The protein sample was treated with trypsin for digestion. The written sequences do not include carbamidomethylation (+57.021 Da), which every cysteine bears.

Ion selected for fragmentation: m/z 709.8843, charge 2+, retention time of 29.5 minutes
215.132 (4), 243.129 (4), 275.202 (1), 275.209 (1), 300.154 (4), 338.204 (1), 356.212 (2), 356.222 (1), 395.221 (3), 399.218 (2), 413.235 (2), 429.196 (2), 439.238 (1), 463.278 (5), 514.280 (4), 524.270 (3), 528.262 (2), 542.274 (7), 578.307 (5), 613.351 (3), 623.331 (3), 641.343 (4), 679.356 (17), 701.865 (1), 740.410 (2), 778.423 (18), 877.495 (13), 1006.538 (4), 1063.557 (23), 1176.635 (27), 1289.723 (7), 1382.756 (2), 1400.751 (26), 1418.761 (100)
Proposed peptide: ELLGEVVTDSTKK
Probability: 0.99
Modified residues: none | Formula: C61H107N15O23 | Monoisotopic mass: 1417.7664 Da | Mass error: -8.7 ppm | Bonds covered: 10 of 12 | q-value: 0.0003 | Observed mass: 1417.754 Da | Residues the ladder does not order: S10-T11
Fragment annotation: 275.21 = y2, 463.28 = y4, 578.31 = y5, 679.36 = y6, 778.42 = y7, 877.50 = y8, 1006.54 = y9, 1063.56 = y10, 1176.64 = y11, 1289.72 = y12, 243.13 = b2, 356.22 = b3, 413.24 = b4, 542.27 = b5, 641.34 = b6, 740.41 = b7, 338.20 = b3-H2O, 395.22 = b4-H2O, 524.27 = b5-H2O, 623.33 = b6-H2O, 514.28 = a5, 613.35 = a6, 1418.76 = p, 300.15 = internal LGE, 399.22 = internal LGEV